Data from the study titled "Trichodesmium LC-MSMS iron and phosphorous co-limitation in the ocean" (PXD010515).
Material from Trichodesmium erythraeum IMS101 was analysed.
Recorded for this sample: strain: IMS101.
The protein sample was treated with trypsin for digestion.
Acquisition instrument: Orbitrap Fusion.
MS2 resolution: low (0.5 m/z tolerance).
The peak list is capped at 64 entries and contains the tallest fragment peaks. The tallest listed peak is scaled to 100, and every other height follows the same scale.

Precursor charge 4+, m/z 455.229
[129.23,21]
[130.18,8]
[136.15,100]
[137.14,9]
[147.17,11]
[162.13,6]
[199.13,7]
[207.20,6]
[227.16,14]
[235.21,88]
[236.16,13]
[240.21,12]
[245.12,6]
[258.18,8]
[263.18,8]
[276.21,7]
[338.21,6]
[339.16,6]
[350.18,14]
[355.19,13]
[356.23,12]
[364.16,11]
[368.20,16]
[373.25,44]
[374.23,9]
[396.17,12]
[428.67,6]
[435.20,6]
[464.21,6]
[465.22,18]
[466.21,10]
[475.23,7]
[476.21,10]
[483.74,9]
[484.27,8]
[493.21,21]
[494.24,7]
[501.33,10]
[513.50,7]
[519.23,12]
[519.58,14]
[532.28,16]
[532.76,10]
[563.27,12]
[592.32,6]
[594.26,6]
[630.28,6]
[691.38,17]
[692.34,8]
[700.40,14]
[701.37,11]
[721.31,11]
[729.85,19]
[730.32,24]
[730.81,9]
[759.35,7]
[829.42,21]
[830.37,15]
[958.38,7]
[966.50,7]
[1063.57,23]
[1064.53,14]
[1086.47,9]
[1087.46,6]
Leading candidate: VYPGSNHPHEAQKPEK [99%]
Elemental formula: C80H120N24O25
Calculated mass: 1816.8856 Da
Explained intensity: 52%
Bond coverage: 10 of 15
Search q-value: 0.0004
Protein match: Large ribosomal subunit protein uL13 (rplM, Q110D4)
Neutral mass: 1816.887 Da
Residues whose order the peaks leave open: V1-Y2, G4-H7, A11-Q12
Peak assignments: y1 at 147.17; y2 at 276.21; y3 at 373.25; y4 at 501.33; y6 at 700.40; y7 at 829.42; y8 at 966.50; y8(2+) at 483.74; y9 at 1063.57; y9(2+) at 532.28; y13(2+) at 730.32; y14(3+) at 519.58; b2 at 263.18; y2-18 at 258.18; b2-18 at 245.12; a2 at 235.21; a5 at 476.21; y3-18 or y9(3+) at 355.19; imm(Y) at 136.15; y3 M+1 at 374.23; y7 M+1 at 830.37; y9 M+1 at 1064.53